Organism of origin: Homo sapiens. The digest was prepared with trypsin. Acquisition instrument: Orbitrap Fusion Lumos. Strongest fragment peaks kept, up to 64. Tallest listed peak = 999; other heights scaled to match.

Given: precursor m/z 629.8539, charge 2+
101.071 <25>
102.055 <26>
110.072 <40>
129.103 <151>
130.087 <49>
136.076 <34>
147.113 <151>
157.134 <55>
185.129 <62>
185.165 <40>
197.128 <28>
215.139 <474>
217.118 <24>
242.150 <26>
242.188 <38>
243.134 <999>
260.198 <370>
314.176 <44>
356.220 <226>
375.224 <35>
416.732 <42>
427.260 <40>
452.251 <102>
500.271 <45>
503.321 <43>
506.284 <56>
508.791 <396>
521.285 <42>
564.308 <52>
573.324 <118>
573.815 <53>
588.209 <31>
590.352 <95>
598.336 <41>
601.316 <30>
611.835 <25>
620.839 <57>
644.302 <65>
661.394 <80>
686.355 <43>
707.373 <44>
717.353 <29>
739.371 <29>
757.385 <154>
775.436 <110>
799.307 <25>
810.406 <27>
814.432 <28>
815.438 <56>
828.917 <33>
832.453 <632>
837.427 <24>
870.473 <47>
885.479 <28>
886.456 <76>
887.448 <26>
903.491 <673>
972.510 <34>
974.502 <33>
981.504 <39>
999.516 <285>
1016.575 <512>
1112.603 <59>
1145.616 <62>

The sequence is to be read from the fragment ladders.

With m/z 629.8539 and charge 2+, the precursor has a neutral mass of 1257.693 Da.

The y ions, taken from the C-terminus, build up from water plus a proton (19.018):
y1 147.113: +128.095 = K
y2 260.198: +113.085 = L/I
y3 375.224: +115.026 = D
y4 503.321: +128.097 = K
y5 590.352: +87.031 = S
y6 661.394: +71.042 = A
y7 775.436: +114.042 = N
y8 832.453: +57.017 = G
y9 903.491: +71.038 = A
y10 1016.575: +113.084 = L/I
y11 1145.616: +129.041 = E
Going from the last y ion to the whole peptide (MH+): 113.08 = L/I

b series from the N-terminal end, starting value H+ (1.007):
b2 243.134: +242.127 = tentatively E + L/I, or K + N, order unknown
b3 356.220: +113.086 = L/I
b4 427.260: +71.040 = A
b ion 999.516: +572.256 = a stretch of undetermined residues
b ion 1112.603: +113.087 = L/I
MH+ less water exceeds the last b ion by 128.09, corresponding to K

matched_peptide = LELAGNASKDLK; calculated_mass = 1257.693 Da. The masses do not tell L from I, so that choice is not read from the ladders.

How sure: 99%
Interpreted peaks: 102.055 (E immonium), 129.103 (y1-H2O), 130.087 (y1-NH3), 147.113 (y1), 157.134 (int(LA-CO)), 185.129 (int(LA)), 215.139 (a2), 242.150 (int(LAG)), 242.188 (y2-H2O), 243.134 (b2), 260.198 (y2), 356.220 (b3), 375.224 (y3), 416.732 (y8++), 427.260 (b4), 452.251 (y9++), 503.321 (y4), 508.791 (y10++), 564.308 (y11-H2O++), 573.324 (y5-NH3), 590.352 (y5), 661.394 (y6), 739.371 (b8-NH3), 775.436 (y7), 815.438 (y8-NH3), 832.453 (y8), 885.479 (y9-H2O), 886.456 (y9-NH3), 903.491 (y9), 981.504 (b10-H2O), 999.516 (b10), 1016.575 (y10), 1112.603 (b11), 1145.616 (y11)